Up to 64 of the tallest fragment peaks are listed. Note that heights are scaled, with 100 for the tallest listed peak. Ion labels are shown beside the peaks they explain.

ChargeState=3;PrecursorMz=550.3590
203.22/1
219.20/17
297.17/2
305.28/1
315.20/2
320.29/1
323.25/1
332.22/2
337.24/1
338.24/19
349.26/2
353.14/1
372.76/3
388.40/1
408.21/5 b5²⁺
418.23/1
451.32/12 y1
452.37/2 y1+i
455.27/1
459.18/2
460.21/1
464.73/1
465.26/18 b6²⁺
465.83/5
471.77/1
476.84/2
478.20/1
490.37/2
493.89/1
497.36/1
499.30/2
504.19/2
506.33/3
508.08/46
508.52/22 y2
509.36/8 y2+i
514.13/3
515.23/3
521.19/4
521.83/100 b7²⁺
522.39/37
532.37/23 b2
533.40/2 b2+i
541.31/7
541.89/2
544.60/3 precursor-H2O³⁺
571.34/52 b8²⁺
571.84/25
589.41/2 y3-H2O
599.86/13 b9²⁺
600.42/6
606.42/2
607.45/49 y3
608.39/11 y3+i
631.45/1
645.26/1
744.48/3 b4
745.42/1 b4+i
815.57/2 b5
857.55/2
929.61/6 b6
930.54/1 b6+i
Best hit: (tmtpro)-LNVLANIVGK(tmtpro)
How sure: 99%
PTMs: a TMTpro tag on the N-terminus and a TMTpro tag on K10 | Precursor mass error: +1.2 ppm | Explained intensity: 61% | Cleavages seen: 7 of 9 | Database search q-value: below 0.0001 | Precursor neutral mass: 1648.055 Da

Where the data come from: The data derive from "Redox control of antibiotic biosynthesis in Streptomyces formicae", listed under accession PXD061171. organism=Streptomyces formicae. Enzyme: trypsin. Note that the data were acquired on Orbitrap Eclipse with CID fragmentation. Fragment masses are of low resolution, good to about 0.5 m/z.